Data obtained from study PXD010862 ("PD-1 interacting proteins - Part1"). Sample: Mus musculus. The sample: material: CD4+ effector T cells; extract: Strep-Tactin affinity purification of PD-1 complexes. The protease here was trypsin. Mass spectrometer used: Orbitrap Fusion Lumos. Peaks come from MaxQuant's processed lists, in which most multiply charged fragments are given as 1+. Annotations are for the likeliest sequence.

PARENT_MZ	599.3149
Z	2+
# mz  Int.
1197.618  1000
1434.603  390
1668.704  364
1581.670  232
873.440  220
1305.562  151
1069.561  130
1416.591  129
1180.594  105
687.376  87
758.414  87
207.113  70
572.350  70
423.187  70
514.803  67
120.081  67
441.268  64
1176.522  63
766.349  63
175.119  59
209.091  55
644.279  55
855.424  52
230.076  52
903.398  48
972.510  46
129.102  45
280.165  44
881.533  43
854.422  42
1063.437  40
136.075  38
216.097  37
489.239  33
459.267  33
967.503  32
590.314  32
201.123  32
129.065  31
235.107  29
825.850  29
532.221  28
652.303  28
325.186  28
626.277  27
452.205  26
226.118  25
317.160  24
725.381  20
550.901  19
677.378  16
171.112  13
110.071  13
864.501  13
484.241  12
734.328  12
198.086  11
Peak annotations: none
First choice: not identified
Measured neutral mass: 1196.615 Da